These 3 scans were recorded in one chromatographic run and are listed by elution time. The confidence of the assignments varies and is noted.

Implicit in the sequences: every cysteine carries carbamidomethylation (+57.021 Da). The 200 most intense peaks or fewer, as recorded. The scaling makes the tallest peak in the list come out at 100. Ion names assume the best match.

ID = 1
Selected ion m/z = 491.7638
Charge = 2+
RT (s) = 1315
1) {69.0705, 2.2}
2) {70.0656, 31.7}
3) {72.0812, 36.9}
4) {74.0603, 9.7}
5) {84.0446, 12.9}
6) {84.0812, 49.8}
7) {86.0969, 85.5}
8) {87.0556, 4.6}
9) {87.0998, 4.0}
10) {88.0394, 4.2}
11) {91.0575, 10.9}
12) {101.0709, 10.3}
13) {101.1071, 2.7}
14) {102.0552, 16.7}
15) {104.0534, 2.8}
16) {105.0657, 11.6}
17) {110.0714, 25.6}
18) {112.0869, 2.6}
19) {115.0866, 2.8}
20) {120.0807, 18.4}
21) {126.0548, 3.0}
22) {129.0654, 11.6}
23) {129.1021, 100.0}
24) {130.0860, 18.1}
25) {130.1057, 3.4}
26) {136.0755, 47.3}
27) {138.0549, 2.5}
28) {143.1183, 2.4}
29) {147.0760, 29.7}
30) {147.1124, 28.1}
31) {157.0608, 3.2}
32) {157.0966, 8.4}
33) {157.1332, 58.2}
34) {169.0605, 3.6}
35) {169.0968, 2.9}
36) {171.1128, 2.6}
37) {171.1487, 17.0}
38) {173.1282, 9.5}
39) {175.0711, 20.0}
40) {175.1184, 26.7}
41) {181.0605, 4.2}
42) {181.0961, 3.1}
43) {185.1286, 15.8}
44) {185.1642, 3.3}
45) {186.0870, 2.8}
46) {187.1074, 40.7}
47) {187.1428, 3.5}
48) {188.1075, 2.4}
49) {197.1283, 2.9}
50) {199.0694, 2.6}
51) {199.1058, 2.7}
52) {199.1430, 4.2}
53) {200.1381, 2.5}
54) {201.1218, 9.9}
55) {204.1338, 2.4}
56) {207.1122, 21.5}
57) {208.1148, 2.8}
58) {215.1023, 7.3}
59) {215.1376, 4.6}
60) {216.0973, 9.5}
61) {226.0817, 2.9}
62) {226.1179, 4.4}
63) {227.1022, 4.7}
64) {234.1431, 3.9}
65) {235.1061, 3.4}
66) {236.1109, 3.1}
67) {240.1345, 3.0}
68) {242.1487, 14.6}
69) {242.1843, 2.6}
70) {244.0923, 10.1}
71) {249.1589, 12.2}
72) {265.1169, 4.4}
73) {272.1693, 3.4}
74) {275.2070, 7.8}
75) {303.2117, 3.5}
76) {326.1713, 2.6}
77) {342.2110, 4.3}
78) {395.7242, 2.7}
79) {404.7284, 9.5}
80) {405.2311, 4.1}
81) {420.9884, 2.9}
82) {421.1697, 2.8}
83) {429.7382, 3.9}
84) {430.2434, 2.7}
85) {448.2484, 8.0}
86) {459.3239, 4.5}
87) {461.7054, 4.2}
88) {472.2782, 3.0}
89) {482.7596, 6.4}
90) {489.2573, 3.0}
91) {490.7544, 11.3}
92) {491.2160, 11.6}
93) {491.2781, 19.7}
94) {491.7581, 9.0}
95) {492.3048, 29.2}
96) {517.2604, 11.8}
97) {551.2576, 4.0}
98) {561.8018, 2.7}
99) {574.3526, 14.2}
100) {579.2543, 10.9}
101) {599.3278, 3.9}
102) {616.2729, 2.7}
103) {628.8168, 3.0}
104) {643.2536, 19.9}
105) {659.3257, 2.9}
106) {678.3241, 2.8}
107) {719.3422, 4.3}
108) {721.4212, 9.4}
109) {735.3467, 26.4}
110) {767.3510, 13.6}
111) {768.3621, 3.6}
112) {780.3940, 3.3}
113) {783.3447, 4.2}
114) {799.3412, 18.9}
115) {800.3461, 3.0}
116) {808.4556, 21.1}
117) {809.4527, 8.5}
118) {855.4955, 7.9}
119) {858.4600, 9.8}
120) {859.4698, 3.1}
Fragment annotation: -
Candidate peptides: not identified

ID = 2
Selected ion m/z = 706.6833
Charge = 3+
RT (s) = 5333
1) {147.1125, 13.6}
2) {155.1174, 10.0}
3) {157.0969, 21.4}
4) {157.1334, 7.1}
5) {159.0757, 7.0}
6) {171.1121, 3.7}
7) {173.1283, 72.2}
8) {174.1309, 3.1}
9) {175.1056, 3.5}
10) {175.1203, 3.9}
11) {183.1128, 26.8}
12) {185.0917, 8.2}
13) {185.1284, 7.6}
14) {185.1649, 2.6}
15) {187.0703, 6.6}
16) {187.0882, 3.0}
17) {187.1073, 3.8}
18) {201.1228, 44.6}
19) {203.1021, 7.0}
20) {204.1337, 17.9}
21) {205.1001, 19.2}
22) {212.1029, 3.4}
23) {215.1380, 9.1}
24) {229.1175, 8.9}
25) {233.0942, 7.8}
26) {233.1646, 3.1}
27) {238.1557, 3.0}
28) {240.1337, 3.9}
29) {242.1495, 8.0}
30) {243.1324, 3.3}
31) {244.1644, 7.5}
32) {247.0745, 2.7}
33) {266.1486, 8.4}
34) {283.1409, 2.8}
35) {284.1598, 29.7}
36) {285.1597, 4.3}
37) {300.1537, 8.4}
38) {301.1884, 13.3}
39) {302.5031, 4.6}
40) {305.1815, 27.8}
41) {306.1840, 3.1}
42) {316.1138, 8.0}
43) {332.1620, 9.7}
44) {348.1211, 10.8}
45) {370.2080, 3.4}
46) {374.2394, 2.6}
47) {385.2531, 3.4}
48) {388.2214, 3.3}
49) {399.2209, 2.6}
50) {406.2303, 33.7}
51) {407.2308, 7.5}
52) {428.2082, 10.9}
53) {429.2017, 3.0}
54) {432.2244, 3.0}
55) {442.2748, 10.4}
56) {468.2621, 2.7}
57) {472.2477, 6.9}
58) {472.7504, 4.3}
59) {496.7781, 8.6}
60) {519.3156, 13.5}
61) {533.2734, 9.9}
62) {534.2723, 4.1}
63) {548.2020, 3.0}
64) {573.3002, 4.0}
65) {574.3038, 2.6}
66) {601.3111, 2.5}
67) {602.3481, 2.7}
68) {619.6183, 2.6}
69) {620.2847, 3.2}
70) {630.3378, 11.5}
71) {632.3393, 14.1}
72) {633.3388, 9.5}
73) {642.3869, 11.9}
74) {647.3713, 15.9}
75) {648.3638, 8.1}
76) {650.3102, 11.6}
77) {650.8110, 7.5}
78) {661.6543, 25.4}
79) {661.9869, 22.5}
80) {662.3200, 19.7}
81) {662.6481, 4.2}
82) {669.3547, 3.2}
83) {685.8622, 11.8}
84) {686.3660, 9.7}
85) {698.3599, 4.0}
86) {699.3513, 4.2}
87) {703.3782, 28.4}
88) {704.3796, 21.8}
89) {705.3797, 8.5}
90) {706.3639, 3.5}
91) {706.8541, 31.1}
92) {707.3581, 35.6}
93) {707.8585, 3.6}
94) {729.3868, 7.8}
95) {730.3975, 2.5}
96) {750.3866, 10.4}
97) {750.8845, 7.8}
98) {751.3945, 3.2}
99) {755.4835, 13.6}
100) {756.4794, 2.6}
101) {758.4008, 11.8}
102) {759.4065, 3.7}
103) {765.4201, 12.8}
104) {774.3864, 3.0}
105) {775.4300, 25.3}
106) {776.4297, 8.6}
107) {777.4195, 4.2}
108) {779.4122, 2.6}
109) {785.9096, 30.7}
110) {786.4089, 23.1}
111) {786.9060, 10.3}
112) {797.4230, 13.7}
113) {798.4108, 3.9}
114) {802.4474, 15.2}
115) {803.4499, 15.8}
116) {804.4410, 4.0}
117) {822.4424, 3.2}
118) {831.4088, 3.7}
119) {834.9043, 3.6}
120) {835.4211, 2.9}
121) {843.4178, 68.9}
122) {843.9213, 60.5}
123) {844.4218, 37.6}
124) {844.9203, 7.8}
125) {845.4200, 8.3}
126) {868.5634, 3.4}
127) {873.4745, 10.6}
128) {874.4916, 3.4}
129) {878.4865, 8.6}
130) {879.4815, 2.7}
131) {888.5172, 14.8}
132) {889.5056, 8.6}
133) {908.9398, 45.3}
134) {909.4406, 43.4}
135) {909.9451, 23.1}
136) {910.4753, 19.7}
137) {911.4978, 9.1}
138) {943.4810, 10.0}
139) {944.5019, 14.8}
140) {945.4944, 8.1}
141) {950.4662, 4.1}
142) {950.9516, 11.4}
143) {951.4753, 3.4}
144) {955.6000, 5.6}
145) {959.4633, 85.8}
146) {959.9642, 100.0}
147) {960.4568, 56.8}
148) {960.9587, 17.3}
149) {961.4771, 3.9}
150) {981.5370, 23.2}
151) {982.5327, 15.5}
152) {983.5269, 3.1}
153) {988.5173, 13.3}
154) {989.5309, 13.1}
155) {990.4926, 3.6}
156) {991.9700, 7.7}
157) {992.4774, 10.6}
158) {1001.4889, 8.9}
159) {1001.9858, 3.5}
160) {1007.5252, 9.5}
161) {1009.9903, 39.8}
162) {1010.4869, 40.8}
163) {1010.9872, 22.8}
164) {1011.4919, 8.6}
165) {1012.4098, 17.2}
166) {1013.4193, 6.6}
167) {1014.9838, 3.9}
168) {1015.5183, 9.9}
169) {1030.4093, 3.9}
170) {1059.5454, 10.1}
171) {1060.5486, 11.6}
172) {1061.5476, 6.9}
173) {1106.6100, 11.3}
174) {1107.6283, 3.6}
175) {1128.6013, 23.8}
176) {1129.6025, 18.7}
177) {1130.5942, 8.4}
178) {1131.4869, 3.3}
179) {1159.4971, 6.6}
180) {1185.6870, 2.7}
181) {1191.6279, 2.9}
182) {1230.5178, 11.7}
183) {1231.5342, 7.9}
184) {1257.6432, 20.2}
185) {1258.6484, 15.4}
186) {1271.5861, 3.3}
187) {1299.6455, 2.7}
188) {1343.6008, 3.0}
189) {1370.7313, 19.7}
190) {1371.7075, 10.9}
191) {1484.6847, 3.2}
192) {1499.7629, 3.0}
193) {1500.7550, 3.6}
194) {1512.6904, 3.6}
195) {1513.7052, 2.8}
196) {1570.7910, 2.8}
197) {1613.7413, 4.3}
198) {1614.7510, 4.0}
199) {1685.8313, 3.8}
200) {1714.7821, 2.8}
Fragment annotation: -
Candidate peptides: no confident match

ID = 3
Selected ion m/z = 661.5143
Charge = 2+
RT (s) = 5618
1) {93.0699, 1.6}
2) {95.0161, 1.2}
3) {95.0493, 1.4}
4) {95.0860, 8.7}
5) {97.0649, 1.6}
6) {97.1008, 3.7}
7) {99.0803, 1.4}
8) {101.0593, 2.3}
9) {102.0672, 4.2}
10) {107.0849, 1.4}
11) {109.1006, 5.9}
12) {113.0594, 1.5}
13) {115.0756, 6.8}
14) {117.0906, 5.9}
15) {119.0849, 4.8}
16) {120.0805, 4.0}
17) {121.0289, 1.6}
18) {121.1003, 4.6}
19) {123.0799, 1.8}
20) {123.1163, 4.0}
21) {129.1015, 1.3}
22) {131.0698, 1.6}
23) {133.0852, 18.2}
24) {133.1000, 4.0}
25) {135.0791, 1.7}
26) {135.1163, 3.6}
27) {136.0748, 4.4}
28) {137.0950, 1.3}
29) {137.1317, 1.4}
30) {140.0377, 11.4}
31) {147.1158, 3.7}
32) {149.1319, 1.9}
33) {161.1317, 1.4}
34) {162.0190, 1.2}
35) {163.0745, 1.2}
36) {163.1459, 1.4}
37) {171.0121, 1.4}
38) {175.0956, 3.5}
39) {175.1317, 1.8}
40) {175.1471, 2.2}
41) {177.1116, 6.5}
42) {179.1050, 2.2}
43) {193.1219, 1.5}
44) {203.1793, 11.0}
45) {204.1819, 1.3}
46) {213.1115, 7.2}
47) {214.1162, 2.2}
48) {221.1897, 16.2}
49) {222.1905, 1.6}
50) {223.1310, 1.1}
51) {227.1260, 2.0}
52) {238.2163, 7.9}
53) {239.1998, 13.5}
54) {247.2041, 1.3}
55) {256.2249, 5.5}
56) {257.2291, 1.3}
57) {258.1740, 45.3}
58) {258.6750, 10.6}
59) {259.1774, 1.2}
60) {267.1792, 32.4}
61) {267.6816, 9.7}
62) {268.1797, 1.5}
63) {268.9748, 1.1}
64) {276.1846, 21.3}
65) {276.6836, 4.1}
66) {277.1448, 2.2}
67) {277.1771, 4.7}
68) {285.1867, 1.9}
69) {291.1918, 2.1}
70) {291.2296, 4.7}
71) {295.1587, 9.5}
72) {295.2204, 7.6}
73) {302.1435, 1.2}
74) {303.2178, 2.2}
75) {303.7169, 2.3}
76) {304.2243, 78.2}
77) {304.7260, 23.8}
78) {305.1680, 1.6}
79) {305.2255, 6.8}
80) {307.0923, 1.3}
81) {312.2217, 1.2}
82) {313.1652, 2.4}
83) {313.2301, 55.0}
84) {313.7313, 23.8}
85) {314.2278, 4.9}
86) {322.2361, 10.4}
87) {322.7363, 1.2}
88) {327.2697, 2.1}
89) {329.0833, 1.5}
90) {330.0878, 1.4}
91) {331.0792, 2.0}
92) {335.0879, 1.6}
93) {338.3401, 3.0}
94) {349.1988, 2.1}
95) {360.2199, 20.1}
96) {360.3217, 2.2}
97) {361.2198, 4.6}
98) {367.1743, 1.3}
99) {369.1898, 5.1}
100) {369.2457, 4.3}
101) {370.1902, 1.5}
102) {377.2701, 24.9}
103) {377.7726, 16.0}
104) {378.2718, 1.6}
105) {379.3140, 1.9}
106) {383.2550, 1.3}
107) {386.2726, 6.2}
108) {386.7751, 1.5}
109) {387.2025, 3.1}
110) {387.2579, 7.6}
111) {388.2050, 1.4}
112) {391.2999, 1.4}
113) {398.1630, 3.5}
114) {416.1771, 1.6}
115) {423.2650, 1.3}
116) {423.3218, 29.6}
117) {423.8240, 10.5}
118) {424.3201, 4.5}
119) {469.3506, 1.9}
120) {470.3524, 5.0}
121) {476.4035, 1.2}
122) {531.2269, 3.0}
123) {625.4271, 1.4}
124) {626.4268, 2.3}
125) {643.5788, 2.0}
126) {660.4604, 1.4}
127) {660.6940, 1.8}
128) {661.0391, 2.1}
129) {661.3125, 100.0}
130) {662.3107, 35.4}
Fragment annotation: -
Candidate peptides: none found

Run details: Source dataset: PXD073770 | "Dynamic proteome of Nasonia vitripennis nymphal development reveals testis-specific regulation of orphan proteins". The biological source of the sample is Nasonia vitripennis. Digest: trypsin. Recorded on Q Exactive HF.